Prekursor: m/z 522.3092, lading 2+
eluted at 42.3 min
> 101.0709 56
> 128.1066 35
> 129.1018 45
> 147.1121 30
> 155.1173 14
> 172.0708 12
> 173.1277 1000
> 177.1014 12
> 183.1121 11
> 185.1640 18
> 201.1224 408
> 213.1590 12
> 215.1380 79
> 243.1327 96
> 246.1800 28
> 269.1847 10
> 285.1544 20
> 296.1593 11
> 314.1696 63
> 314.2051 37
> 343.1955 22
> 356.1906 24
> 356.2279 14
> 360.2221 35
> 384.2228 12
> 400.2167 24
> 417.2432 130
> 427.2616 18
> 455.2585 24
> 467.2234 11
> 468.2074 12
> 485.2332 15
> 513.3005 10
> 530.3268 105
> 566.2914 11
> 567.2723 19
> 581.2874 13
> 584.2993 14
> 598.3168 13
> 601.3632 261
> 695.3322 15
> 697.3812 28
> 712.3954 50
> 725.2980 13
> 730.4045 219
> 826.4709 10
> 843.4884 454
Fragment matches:
ion	m/z
y1+	147.1121
y2+	246.1800
y3+	360.2221
y4+	417.2432
y5+	530.3268
y6+	601.3632
y7+	730.4045
y8+	843.4884
b2+	201.1224
b3+	314.2051
y1-H2O+	129.1018
y3-NH3+	343.1955
y4-NH3+	400.2167
y7-H2O+	712.3954
b2-H2O+	183.1121
a2+	173.1277
prec-H2O++	513.3005
int(GN)	172.0708
int(VL-CO)	185.1640
int(VL)	213.1590
int(LE-CO)	215.1380
int(LE)	243.1327
int(LGN)	285.1544
int(LEA-H2O)	296.1593
int(LEA)	314.1696
int(ALGN)	356.1906
int(LGNV)	384.2228
Suggested sequence: TVLEALGNVK (high)
PTMs: none
Share of listed intensity explained: 90%
Bond coverage: 8 of 9
Stretches of unproven order: T1-V2

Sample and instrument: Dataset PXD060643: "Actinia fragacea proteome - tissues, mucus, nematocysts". Sample species: Actinia fragacea. Protein digestion was performed with trypsin. Source instrument: Q Exactive HF.